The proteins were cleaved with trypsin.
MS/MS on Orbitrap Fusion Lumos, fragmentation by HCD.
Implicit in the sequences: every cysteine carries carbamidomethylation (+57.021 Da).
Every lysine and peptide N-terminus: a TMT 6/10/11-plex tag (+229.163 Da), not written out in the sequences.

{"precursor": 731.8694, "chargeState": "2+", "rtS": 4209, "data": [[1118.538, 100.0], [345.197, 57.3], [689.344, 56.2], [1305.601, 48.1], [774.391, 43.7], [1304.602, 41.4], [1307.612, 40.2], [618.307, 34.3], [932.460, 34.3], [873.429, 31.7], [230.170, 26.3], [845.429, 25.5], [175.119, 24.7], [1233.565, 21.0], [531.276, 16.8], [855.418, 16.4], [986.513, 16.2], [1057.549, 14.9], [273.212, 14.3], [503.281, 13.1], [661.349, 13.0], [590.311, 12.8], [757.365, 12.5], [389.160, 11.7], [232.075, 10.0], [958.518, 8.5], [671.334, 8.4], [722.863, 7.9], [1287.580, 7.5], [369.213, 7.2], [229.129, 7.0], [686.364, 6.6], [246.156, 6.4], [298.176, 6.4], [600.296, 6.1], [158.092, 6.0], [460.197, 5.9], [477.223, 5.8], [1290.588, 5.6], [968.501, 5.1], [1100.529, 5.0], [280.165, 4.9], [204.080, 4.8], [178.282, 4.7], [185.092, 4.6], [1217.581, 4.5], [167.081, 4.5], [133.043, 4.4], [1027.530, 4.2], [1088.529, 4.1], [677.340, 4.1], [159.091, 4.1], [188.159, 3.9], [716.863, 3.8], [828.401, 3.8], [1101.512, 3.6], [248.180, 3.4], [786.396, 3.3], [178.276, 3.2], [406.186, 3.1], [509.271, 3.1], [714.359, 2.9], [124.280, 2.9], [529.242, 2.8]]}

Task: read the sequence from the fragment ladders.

The uncharged mass of the precursor at m/z 731.8694 (2+) is 1461.724 Da.

y ions, from the C-terminus, starting at water plus a proton (19.018):
y1 175.119: +156.101 = R
y2 246.156: +71.037 = A
y3 406.186: +160.030 = C(+57.02)
y4 477.223: +71.037 = A
y5 590.311: +113.088 = L/I
y6 677.340: +87.029 = S
y7 774.391: +97.051 = P
y8 845.429: +71.038 = A
y9 932.460: +87.031 = S
y10 1118.538: +186.078 = W
Step from the final y ion to the whole peptide (MH+): 344.19 = D with the terminal +229.16

b series, read from the N-terminus, starting from a proton (1.007):
b1 345.197: +344.190 = D with the terminal +229.16
b2 531.276: +186.079 = W
b3 618.307: +87.031 = S
b4 689.344: +71.037 = A
b5 786.396: +97.052 = P
b6 873.429: +87.033 = S
b7 986.513: +113.084 = L/I
b8 1057.549: +71.036 = A
b9 1217.581: +160.032 = C(+57.02)
From the final b ion to the whole peptide (MH+ minus water): 227.14 = a gap (could be A + R, or L/I + N, or Q + V, in either order)

Calculated mass 1461.724 Da; matched peptide DWSAPSLACAR. The mass differences alone cannot distinguish L from I.

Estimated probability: 99%
Peak assignments: 1118.54 = y10; 345.20 = b1; 689.34 = b4; 774.39 = y7; 618.31 = b3; 932.46 = y9; 873.43 = b6; 230.17 = cleaved tag; 845.43 = y8; 175.12 = y1; 531.28 = b2; 855.42 = b6-18; 986.51 = b7; 1057.55 = b8; 503.28 = a2; 661.35 = a4; 590.31 = y5; 757.37 = y7-17; 389.16 = y3-17; 232.08 = internal AC; 958.52 = a7; 671.33 = b4-18; 722.86 = precursor-18^2; 369.21 = internal APSL; 229.13 = y2-17; 246.16 = y2; 298.18 = internal PSL; 600.30 = b3-18; 158.09 = y1-17; 460.20 = y4-17; 477.22 = y4; 968.50 = b7-18; 1100.53 = y10-18; 280.17 = internal PSL-18; 204.08 = internal AC-28; 185.09 = internal PS; 1217.58 = b9; 167.08 = internal PS-18; 133.04 = C(cam) immonium; 677.34 = y6; 159.09 = W immonium; 828.40 = y8-17; 1101.51 = y10-17; 786.40 = b5; 406.19 = y3; 529.24 = internal PSLAC